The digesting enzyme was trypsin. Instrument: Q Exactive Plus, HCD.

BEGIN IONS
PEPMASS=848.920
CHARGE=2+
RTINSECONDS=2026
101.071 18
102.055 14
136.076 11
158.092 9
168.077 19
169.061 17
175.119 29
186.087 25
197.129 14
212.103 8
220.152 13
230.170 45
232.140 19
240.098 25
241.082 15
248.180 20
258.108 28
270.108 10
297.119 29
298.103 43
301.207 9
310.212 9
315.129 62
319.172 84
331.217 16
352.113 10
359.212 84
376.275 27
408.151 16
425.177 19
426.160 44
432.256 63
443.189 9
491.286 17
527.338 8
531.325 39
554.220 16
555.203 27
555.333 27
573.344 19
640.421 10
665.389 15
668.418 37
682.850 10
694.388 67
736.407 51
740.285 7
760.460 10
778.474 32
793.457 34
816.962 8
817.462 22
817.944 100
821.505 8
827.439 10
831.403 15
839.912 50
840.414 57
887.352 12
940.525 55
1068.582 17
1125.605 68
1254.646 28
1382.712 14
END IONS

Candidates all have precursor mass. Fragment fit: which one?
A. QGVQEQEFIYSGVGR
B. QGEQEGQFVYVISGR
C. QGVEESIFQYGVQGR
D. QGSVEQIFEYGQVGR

Option B, QGEQEGQFVYVISGR.

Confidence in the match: firm, 99%
Fragment annotation: 175.119 y1, 232.140 y2, 319.172 y3, 432.256 y4, 531.325 y5, 694.388 y6, 793.457 y7, 940.525 y8, 1068.582 y9, 1125.605 y10, 1254.646 y11, 1382.712 y12, 186.087 b2, 315.129 b3, 443.189 b4, 682.850 y12-H2O^2, 168.077 b2-H2O, 169.061 b2-NH3, 297.119 b3-H2O, 298.103 b3-NH3, 425.177 b4-H2O, 426.160 b4-NH3, 554.220 b5-H2O, 555.203 b5-NH3, 740.285 b7-NH3, 887.352 b8-NH3, 101.071 a1, 158.092 a2, 839.912 prec-H2O^2, 240.098 EQ-H2O internal, 258.108 EQ internal, 102.055 Imm-E, 136.076 Imm-Y, 840.414 prec-H2O^2 13C